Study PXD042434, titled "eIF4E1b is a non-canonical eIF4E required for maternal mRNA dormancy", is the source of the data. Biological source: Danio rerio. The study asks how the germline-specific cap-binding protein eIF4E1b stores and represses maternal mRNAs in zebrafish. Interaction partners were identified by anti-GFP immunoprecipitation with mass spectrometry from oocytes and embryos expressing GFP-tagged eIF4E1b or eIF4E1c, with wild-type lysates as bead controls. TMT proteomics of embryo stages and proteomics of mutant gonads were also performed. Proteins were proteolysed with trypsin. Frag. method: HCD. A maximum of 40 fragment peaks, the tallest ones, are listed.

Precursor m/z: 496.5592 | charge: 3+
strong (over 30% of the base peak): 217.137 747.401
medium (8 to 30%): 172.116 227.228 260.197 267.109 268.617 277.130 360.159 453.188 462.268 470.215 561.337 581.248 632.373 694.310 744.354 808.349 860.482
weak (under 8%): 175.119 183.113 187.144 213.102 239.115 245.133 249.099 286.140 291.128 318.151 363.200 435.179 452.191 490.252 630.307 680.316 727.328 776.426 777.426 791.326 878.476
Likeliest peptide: HEWQVNGM[Oxidation]DDIK
Assignment confidence: 99%
Modifications: oxidation on M8
Elemental formula: C63H94N18O22S
Calculated mass: 1486.6511 Da
Matched intensity: 28%
Assignments: 239.115 = a2+; 249.099 = b2-H2O+; 260.197 = y2+; 267.109 = b2+; 291.128 = b4++; 435.179 = b3-H2O+; 453.188 = b3+; 490.252 = y4+; 581.248 = b4+; 630.307 = y6-CH4SO+; 680.316 = b5+; 694.310 = y6+; 744.354 = y7-CH4SO+; 791.326 = y7-NH3+; 808.349 = y7+